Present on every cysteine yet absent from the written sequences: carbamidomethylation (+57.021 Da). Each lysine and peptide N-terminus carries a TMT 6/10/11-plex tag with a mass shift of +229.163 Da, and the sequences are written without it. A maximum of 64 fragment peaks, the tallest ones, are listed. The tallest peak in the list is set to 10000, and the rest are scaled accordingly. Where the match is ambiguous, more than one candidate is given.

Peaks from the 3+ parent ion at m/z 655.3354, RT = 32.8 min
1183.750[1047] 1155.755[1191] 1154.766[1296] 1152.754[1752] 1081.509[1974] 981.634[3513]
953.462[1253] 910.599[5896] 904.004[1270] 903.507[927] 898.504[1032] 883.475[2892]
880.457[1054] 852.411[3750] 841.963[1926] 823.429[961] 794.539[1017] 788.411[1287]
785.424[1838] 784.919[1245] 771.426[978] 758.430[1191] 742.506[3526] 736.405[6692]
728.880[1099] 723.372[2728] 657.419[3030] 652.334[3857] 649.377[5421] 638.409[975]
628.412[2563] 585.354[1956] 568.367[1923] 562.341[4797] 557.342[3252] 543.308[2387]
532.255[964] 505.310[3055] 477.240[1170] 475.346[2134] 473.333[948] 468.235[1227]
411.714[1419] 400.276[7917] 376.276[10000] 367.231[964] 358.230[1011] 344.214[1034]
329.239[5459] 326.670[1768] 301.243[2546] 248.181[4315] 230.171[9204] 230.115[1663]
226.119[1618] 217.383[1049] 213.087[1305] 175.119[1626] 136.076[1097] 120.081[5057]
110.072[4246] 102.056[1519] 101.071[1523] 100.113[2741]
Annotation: 376.276: y1 +K, 562.341: y3 +GE, 649.377: y4 +S, 736.405: y5 +S, 883.475: y6 +F, 358.230: b1 +Q, 652.334: b3 +FM(ox), 723.372: b4 +A, 852.411: b5 +E, 953.462: b6 +T, 788.411: b5-CH4SO, 101.071: imm Q, 102.056: imm E, 120.081: imm F, 230.171: whole tag
Potential peptides:
  QFM(ox)AETQFSSGEK, probability 99%
Formula: C80[13C]8H136N18[15N]2O28S
Calculated mass: 1962.9763 Da
Mass error: +4.1 ppm
Share of listed intensity explained: 38%
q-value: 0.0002
Measured neutral mass: 1962.984 Da
Residues the ladder does not order: F2-M3, G11-E12
Likely co-fragmented peptide: VAPAPAVVK, charge 2, m/z 655.44; its peaks: 400.276: b2, 475.346: y2, 568.367: b4, 742.506: y5, 910.599: y7, 981.634: y8

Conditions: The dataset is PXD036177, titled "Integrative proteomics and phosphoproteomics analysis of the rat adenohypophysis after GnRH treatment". The sample analysed here came from Rattus norvegicus. Sample details: material: adenohypophysis; multiplexed conditions: negative control and GnRH (gonadorelin) treated. Proteins were proteolysed with trypsin. MS/MS on Q Exactive HF, fragmentation by HCD.